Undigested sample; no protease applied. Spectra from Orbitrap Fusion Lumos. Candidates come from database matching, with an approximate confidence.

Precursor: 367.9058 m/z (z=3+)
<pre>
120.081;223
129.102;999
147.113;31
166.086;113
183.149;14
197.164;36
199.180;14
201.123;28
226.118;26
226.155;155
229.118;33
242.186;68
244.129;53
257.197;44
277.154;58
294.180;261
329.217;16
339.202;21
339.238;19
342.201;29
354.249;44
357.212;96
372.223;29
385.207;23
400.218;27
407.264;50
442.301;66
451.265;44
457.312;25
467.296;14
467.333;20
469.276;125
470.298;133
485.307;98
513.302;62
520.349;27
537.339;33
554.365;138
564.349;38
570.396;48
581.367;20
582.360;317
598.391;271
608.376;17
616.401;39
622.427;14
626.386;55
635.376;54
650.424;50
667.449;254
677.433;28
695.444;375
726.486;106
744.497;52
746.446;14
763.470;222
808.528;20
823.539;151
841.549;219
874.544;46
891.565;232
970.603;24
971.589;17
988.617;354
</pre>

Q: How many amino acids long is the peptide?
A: Residues: 9.

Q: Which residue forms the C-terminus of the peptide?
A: Phenylalanine [F].

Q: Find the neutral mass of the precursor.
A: Computed: 1100.696 Da. Method: (m/z − 1.00728) × 3.

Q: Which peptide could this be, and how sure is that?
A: {"LPKKDIIKF": "99%"}

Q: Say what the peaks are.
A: 120.081 imm. F | 166.086 y1 | 183.149 a2 | 277.154 y2-NH3 | 294.180 y2 | 339.238 b3 | 342.201 int DII | 354.249 int PKK | 357.212 int KDI | 372.223 int KKD | 407.264 y3 | 467.333 b4 | 469.276 int PKKD | 470.298 int KDII | 485.307 int KKDI | 520.349 y4 | 554.365 a5 | 564.349 b5-H2O | 582.360 b5 | 635.376 y5 | 667.449 a6 | 677.433 b6-H2O | 695.444 b6 | 746.446 y6-NH3 | 763.470 y6 | 808.528 b7 | 874.544 y7-NH3 | 891.565 y7 | 970.603 y8-H2O | 971.589 y8-NH3 | 988.617 y8

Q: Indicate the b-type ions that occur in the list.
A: b3, b4, b5, b6 and b7.